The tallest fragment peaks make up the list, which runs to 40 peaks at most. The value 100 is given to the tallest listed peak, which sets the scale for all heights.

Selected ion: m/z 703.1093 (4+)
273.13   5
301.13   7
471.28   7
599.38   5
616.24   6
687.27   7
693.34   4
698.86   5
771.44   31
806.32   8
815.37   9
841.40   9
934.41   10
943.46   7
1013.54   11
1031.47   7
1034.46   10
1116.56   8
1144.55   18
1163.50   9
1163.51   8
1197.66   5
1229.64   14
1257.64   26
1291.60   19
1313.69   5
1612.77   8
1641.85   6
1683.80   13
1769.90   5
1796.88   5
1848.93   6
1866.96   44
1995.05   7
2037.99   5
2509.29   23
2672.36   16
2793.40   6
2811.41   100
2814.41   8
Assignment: HYAEDAKKPQSEIDAINQPKEEIR - high
PTMs: none; Chemical formula: C121H193N35O42; Monoisotopic mass: 2808.4042 Da; Precursor mass error: +1.4 ppm; Explained intensity: 43%; Backbone bonds with an ion: 12 of 23; Measured neutral mass: 2808.408 Da
Peaks accounted for:
273.13 a2
301.13 b2
616.24 b5
687.27 b6
698.86 p-NH3++++
771.44 y6
815.37 b7
943.46 b8
1013.54 y8
1197.66 y10
1612.77 b14
1641.85 y14
1683.80 b15
1769.90 y15
1796.88 b16
1866.96 y16
1995.05 y17
2509.29 y22
2672.36 y23

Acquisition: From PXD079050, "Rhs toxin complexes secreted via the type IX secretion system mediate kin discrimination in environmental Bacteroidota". The sample material stems from Chryseobacterium nematophagum. Conditions of this sample: material: culture supernatant (secreted proteins); time: overnight culture; extract: TCA precipitation. Cleavage enzyme: trypsin. Tandem mass spectra were obtained on timsTOF HT.